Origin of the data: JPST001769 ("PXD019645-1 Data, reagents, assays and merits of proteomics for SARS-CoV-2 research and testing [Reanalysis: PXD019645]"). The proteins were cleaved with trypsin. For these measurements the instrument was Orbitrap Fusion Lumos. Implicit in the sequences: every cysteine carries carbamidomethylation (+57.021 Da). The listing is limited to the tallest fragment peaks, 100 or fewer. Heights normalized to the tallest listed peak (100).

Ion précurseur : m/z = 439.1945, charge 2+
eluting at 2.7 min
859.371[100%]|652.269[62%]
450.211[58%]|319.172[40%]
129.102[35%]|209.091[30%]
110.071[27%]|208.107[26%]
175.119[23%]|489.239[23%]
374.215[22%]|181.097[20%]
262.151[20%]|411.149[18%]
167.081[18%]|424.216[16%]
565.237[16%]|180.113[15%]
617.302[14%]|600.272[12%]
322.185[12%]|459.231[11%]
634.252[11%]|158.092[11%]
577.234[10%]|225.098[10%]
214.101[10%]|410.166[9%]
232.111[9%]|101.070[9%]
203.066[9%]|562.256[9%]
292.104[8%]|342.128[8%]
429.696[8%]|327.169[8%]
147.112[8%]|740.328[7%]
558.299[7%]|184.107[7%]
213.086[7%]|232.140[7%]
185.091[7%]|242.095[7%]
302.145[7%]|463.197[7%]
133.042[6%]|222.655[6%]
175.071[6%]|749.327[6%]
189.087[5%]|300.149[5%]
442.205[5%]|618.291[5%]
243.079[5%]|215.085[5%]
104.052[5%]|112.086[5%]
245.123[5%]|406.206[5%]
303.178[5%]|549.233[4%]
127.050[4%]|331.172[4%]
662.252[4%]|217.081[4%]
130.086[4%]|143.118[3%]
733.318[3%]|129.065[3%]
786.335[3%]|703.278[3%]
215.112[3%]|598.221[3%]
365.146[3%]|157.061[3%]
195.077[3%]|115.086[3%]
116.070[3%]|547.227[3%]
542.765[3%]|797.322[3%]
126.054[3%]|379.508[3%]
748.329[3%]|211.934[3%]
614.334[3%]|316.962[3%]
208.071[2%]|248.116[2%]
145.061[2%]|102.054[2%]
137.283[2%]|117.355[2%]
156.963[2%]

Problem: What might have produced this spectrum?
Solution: QPSDMGSR - 0.99

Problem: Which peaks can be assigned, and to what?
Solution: {"a1": 101.07, "imm(M)": 104.05, "imm(R-NH3)": 112.09, "y1-NH3": 158.09, "y1": 175.12, "b2-H2O": 208.11, "b2-NH3": 209.09, "y2-NH3": 245.12, "y2": 262.15, "y3-NH3": 302.15, "y3": 319.17, "b4-H2O": 410.17, "b4-NH3": 411.15, "y4": 450.21, "y5-H2O": 547.23, "y5": 565.24, "b6-H2O": 598.22, "y6-H2O": 634.25, "y6": 652.27, "b7": 703.28, "y7": 749.33}